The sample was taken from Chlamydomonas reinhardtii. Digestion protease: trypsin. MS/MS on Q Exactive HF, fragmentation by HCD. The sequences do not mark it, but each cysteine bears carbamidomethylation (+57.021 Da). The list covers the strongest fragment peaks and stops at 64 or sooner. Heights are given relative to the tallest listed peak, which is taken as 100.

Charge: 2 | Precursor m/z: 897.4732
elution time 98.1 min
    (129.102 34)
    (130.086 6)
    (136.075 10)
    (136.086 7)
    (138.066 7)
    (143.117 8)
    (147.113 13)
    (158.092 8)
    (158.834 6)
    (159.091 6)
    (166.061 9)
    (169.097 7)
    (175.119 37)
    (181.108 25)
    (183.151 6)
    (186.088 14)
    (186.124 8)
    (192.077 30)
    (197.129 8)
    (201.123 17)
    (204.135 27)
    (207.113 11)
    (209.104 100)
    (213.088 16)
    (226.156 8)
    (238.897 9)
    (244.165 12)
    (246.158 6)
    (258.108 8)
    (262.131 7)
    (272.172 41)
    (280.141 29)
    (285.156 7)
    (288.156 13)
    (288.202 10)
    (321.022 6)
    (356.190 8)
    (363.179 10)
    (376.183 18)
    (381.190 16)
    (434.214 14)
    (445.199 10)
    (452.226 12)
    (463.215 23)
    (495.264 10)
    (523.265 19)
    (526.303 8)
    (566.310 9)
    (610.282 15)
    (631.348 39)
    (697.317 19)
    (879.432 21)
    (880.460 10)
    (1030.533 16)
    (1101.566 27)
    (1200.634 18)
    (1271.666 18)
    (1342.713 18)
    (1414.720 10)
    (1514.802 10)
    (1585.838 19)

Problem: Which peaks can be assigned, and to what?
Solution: 175.119 (y_1 +R); 246.158 (y_2 +A); 631.348 (y_6); 1030.533 (y_11); 1101.566 (y_12 +A); 1200.634 (y_13 +V); 1271.666 (y_14 +A); 1342.713 (y_15 +A); 1514.802 (y_17 +TA); 1585.838 (y_18 +A); 209.104 (b_2 +AH); 280.141 (b_3 +A); 381.190 (b_4 +T); 452.226 (b_5 +A); 523.265 (b_6 +A); 158.092 (y_1-NH3); 262.131 (b_3-H2O); 363.179 (b_4-H2O); 434.214 (b_5-H2O); 181.108 (a_2); 186.088 (internal NA); 258.108 (internal AAD); 285.156 (internal AAAA)

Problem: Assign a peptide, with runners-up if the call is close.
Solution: AHATAAAVAAAAADINASAR, 0.99

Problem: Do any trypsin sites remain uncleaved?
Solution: None.

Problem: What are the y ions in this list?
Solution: y1, y2, y6, y11, y12, y13, y14, y15, y17 and y18.